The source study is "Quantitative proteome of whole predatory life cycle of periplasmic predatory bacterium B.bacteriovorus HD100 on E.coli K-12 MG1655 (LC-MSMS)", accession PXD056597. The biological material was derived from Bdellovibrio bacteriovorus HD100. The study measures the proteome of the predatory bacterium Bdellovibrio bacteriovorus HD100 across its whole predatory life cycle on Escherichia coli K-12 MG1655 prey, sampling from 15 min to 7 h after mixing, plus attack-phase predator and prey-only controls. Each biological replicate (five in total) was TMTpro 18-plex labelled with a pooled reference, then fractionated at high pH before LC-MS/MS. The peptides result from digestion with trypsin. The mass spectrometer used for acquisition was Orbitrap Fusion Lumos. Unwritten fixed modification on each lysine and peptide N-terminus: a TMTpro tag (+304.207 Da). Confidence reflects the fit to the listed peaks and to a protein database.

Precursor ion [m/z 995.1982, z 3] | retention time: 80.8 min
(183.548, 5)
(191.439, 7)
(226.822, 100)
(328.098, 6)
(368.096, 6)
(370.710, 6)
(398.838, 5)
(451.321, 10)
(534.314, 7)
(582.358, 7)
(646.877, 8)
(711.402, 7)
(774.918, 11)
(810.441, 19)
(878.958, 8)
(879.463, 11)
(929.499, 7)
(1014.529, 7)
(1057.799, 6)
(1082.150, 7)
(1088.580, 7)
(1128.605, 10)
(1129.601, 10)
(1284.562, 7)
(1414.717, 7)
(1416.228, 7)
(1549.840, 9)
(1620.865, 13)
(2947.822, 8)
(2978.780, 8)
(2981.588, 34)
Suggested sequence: LRPETEIFEEAHVGNFVEMK (confidence 90%)
Calculated monoisotopic mass: 2982.5770 Da
Precursor mass error: -1.4 ppm
Matched intensity: 25%
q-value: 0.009
Taxon: Bdellovibrio bacteriovorus
Order not shown by the fragments: L1-E10, G14-V17
Interpreted peaks:
451.321 y1
582.358 y2
711.402 y3
1128.605 y7
774.918 b10++
810.441 b11++
878.958 b12++
879.463 b12++ isotope
1129.601 y7 isotope